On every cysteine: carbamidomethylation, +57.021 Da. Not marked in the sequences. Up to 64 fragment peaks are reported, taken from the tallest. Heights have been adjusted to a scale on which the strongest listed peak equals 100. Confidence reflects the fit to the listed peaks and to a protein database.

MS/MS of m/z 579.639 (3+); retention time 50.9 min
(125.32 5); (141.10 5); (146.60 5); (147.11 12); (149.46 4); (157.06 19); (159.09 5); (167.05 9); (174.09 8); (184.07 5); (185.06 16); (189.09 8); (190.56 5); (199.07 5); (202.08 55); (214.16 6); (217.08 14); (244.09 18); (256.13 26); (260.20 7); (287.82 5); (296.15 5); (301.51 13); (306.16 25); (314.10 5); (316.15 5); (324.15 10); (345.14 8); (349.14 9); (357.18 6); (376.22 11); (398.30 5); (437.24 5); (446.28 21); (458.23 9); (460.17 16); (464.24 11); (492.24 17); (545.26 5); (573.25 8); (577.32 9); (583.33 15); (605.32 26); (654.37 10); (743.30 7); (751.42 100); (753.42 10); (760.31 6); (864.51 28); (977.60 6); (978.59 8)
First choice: SNVDTDQIIPAHWLK, probability 99%
Mods: none
Chemical formula: C78H121N21O24
Monoisotopic mass: 1735.8893 Da
Share of listed intensity explained: 70%
Bonds covered: 9 of 14
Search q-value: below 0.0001
Source protein: 3-isopropylmalate dehydratase small subunit (leuD, A0ABY6IFC1)
Taxon: Streptomyces peucetius
Order taken from the database: S1-N2, V3-Q7
Marked peaks: y1 at 147.11, immonium W at 159.09, a2 at 174.09, b2-H2O at 184.07, b2-NH3 at 185.06, internal DT-CO at 189.09, internal DT-H2O at 199.07, b2 at 202.08, internal DT at 217.08, internal DQ at 244.09, y2 at 260.20, internal PAH at 306.16, internal VDT at 316.15, internal HW at 324.15, internal TDQ at 345.14, internal DQI at 357.18, y6++ at 376.22, y3 at 446.28, internal DTDQ at 460.17, internal PAHW at 492.24, y4 at 583.33, internal PAHWL at 605.32, y5 at 654.37, y6 at 751.42, b7 at 760.31, y7 at 864.51, y8 at 977.60

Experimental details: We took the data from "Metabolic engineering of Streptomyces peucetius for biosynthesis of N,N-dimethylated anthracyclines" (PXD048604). Derived from Streptomyces peucetius subsp. caesius. Digestion was done with trypsin. The mass spectrometer used was Q Exactive HF, with HCD as the fragmentation method.